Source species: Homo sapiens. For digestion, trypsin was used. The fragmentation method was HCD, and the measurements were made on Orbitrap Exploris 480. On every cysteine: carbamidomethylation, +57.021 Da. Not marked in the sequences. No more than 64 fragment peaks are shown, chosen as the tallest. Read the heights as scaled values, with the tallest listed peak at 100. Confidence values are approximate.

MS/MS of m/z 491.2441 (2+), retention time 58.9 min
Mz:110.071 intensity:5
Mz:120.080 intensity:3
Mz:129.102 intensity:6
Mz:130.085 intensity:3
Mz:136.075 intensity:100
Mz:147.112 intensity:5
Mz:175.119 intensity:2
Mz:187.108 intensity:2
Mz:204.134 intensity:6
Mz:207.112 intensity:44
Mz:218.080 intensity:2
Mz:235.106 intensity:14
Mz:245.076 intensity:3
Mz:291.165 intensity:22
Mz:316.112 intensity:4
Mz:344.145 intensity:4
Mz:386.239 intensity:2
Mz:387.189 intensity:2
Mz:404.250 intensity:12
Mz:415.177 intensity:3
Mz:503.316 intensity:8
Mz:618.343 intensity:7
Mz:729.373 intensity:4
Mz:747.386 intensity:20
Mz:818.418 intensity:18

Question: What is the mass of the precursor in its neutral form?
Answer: In daltons, 980.474, from (m/z − 1.00728) × 2.

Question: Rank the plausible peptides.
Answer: YAEDVLSGK
Estimated confidence: almost certain

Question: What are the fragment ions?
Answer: y1-H2O 129.10, y1-NH3 130.09, imm(Y) 136.08, y1 147.11, y2-NH3 187.11, y2 204.13, a2 207.11, b2 235.11, int ED 245.08, y3 291.17, int AED 316.11, int EDV 344.15, y4-H2O 386.24, y4 404.25, int AEDV 415.18, y5 503.32, y6 618.34, y7-H2O 729.37, y7 747.39, y8 818.42

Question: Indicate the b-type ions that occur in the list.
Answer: b2.

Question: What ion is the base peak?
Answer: The peak at m/z 136.075 is the ion imm(Y), which here means the immonium ion of tyrosine.